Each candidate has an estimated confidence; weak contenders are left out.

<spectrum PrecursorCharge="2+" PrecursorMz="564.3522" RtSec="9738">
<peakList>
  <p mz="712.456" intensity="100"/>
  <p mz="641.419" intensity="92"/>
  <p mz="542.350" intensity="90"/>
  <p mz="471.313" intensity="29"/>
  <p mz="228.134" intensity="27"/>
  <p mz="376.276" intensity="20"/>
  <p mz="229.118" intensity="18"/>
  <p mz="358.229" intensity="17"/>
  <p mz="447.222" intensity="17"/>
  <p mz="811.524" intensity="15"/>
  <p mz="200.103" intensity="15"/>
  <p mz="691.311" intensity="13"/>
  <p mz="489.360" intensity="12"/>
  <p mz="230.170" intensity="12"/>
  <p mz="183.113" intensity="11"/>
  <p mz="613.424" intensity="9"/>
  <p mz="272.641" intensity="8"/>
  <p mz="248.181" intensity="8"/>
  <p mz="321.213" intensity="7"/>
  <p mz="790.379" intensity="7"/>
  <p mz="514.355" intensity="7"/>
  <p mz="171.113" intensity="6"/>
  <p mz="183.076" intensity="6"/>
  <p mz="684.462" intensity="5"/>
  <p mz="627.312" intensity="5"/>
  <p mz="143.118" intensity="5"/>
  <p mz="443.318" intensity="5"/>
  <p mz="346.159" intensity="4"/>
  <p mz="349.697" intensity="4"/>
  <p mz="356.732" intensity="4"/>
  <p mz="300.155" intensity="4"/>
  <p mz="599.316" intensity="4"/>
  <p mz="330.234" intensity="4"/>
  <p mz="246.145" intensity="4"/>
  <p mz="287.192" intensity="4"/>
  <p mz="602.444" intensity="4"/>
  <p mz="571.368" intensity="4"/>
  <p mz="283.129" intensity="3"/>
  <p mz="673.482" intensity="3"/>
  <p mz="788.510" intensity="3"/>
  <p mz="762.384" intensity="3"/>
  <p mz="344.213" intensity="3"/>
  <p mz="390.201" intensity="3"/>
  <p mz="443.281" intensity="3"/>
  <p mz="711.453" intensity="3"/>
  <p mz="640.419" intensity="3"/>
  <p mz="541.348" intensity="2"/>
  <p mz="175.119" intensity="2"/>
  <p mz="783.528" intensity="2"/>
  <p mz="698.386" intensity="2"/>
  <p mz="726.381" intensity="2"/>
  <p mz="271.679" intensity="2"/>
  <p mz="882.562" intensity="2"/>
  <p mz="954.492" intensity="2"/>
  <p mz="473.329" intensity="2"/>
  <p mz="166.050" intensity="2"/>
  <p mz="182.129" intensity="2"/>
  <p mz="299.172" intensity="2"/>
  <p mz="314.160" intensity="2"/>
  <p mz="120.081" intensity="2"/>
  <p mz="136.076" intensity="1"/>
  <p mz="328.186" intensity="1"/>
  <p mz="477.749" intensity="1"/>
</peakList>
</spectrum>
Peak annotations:
| m/z | ion |
|---|---|
| 246.145 | y2 +QV |
| 287.192 | b1 +(tmt)-G |
| 358.229 | b2 +A |
| 471.313 | b3 +L |
| 542.350 | b4 +A |
| 641.419 | b5 +V |
| 712.456 | b6 +A |
| 811.524 | b7 +V |
| 882.562 | b8 +A |
| 228.134 | y2-H2O |
| 229.118 | y2-NH3 |
| 299.172 | y3-H2O |
| 300.155 | y3-NH3 |
| 330.234 | a2 |
| 443.318 | a3 |
| 514.355 | a4 |
| 613.424 | a5 |
| 684.462 | a6 |
| 783.528 | a7 |
| 143.118 | internal AV-CO |
| 171.113 | internal AV |
| 200.103 | internal AQ |
| 230.170 | intact tag |
Peptide call: (tmt)-GALAVAVAQV 99%
Modified residues: a TMT 6/10/11-plex tag on the N-terminus
Formula: C48[13C]4H91N12[15N]O14
Precursor mass error: -1.3 ppm
Bond coverage: 8 of 9
Species: Homo sapiens
Order not shown by the fragments: Q9-V10

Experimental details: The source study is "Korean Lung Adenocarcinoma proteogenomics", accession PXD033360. Organism of origin: Homo sapiens. Experimental condition: material: lung tissue; clinical group: never-smoker lung adenocarcinoma without EGFR or ALK alteration; extract: tryptic peptides, high-pH reversed-phase fraction, global proteome; fraction: 9. For digestion, trypsin was used. Mass spectrometer Q Exactive, fragmentation HCD.